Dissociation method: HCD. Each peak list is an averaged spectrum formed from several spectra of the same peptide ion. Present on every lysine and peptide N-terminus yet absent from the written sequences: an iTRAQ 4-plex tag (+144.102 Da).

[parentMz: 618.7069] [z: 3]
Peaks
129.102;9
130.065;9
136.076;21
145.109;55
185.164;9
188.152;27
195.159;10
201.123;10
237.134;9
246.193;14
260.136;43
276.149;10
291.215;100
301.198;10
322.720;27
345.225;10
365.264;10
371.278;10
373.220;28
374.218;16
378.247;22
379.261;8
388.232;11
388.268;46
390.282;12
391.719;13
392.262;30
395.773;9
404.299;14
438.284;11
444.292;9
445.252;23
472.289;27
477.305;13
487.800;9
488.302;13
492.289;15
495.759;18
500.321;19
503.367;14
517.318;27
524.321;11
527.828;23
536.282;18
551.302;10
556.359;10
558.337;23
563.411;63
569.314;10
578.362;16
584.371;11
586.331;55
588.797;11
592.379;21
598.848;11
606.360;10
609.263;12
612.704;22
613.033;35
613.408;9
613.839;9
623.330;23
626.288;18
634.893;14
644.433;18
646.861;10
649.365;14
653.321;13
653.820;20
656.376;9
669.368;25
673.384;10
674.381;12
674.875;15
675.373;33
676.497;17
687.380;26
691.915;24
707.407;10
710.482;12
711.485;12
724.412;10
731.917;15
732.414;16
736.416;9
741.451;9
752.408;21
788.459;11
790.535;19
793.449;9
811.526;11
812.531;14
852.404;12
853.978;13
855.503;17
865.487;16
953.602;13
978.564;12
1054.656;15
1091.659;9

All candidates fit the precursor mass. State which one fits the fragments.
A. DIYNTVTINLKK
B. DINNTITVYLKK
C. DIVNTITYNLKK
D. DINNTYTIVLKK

Best fit: C
Per candidate, the matched b and y ions number 9 for A, 6 for B, 18 for C and 6 for D.

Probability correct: 99%
Marked peaks:
y1	291.215
y2	563.411
y3	676.497
y4	790.535
y4++	395.773
y5	953.602
y5++	477.305
y6	1054.656
y6++	527.828
y7++	584.371
y8++	634.893
y9++	691.915
y10++	741.451
b1	260.136
b2	373.220
b3	472.289
b4	586.331
b5	687.380
b5-H2O	669.368
a2	345.225
a3	444.292
a4	558.337
precursor-H2O+++	612.704
precursor-NH3+++	613.033
imm. Y	136.076
tag ion	145.109